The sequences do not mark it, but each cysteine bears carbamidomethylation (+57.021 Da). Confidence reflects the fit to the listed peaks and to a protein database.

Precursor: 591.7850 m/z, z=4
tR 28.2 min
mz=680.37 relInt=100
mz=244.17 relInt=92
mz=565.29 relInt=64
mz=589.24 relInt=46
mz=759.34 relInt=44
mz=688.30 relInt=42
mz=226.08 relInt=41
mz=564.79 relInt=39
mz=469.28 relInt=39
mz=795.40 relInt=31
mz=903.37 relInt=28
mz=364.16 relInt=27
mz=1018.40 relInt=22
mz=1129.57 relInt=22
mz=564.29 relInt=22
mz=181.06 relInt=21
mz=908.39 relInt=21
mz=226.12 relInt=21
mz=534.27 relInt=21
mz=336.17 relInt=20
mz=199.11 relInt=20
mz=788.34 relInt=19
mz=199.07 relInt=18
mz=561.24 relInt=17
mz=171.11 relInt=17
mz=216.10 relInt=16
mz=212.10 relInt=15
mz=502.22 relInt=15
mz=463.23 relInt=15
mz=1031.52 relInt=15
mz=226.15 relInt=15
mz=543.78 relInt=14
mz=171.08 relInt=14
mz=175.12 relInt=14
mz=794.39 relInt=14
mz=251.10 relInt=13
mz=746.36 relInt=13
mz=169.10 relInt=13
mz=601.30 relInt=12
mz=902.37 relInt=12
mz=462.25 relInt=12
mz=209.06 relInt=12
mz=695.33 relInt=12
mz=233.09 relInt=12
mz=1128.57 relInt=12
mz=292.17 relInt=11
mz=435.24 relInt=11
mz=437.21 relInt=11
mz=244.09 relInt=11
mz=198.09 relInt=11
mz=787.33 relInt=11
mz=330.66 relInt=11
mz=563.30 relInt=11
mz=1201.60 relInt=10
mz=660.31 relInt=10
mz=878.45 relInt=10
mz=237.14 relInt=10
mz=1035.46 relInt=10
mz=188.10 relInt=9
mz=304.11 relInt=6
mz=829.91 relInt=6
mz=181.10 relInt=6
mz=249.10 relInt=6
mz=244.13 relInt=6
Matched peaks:
244.17	y2+ +PK
469.28	y4+ +PQ
292.17	y5++ +N
680.37	y6+ +P
795.40	y7+ +D
462.25	y8++ +K
543.78	y9++ +Y
1201.60	y10+ +D
601.30	y10++
695.33	y12++ +ST
794.39	y14++ +PT
829.91	y15++ +A
244.09	b2+ +EN
226.15	y2-H2O+
226.08	b2-H2O+
589.24	b5-H2O+
688.30	b6-H2O+
759.34	b7-H2O+
216.10	a2+
169.10	internal AP
171.11	internal VA
181.10	internal PT-H2O
199.11	internal PT
212.10	internal NP
226.12	internal PQ
237.14	internal HV
244.13	internal KD
304.11	internal STD
364.16	internal PEH
437.21	internal EHVA
463.23	internal PEHV
502.22	internal PTSTD
534.27	internal PEHVA
Leading candidate: ENPEHVAPTSTDYKDPNPQPK
Reliability: 0.99
Modifications: none
Chemical formula: C102H154N28O37
Precursor mass error: +3.3 ppm
Species: Phaeocystis antarctica
Neutral mass: 2363.111 Da

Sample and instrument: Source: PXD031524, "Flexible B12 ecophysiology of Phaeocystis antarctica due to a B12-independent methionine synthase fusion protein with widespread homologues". The sample comes from Phaeocystis antarctica. Cleavage enzyme: trypsin. The spectra were recorded on Q Exactive.